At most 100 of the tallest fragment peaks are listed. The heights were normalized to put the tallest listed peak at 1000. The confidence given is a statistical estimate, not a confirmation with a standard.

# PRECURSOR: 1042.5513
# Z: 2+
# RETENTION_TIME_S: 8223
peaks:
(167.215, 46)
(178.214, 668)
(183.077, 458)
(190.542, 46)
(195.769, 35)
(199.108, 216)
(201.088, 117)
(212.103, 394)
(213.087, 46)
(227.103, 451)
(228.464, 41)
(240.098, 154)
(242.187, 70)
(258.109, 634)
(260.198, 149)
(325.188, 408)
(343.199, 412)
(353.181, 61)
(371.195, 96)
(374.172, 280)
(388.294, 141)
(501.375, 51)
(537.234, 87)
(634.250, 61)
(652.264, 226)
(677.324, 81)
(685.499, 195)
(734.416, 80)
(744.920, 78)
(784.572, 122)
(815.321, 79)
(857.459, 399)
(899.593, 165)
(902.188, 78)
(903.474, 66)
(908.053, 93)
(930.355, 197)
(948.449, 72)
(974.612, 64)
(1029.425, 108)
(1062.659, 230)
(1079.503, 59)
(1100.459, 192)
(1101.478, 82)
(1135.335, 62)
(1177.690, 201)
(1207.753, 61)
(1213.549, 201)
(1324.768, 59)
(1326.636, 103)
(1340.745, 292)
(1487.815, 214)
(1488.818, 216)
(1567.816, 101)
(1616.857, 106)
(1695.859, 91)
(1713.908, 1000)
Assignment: EAGIPEFYDYDVALIKLK [99%]
Elemental formula: C99H150N20O29
Intensity explained: 65%
Stretches of unproven order: E1-A2, A13-L14, L17-K18
Ions assigned: b2-H2O at 183.08 | int. PE-CO at 199.11 | b2 at 201.09 | int. PE at 227.10 | b3-H2O at 240.10 | y2-H2O at 242.19 | b3 at 258.11 | y2 at 260.20 | a4 at 343.20 | b4-H2O at 353.18 | b4 at 371.20 | int. PEF at 374.17 | y3 at 388.29 | y4 at 501.38 | int. PEFY at 537.23 | int. PEFYD at 652.26 | y6 at 685.50 | y7 at 784.57 | int. PEFYDY at 815.32 | y14++ at 857.46 | y8 at 899.59 | y9 at 1062.66 | y10 at 1177.69 | y11 at 1340.75 | y12 at 1487.82 | y12 13C at 1488.82 | y13 at 1616.86 | y14 at 1713.91

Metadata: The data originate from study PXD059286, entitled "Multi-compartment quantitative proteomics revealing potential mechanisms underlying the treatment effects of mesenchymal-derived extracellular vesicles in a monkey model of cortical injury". Source organism: Macaca mulatta. Recorded for this sample: material: depleted plasma; health: cortical injury of primary motor cortex; time: 14 days after injury (before second infusion). Peptides were generated by digestion with trypsin. Fragmentation was carried out by HCD, with Orbitrap Fusion Lumos as the instrument.